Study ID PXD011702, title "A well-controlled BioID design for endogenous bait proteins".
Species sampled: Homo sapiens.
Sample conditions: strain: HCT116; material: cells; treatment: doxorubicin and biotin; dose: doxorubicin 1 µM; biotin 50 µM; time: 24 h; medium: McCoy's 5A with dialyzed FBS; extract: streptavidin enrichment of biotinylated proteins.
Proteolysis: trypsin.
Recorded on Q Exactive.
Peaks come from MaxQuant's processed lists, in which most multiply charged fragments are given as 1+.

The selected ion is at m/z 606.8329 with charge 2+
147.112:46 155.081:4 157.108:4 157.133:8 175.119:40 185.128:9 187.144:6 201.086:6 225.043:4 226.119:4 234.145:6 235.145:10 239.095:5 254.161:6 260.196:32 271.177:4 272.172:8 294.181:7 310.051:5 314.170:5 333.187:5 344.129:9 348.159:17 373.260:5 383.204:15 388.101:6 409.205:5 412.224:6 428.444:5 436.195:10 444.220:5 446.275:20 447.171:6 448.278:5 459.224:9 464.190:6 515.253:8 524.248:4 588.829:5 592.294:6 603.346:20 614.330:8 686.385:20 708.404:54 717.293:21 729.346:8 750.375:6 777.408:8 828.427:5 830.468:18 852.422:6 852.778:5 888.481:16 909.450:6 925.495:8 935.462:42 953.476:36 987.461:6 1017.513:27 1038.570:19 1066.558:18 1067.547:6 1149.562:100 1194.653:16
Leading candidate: RPEPPSTSTLK (0.99)
Mods: none; Molecular formula: C52H89N15O18; Error: +0.2 ppm; Share of listed intensity explained: 26%; Bonds covered: 6 of 10; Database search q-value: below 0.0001; Species: Homo sapiens; Precursor neutral mass: 1211.651 Da; Stretches of unproven order: R1-P2, P4-T7
Peak identities:
| m/z | ion |
|---|---|
| 147.112 | y1 |
| 254.161 | b2 |
| 260.196 | y2 |
| 383.204 | b3 |
| 448.278 | y4 |
| 830.468 | y8 |
| 852.422 | b8 |
| 935.462 | b9-H2O |
| 953.476 | b9 |
| 1066.558 | b10 |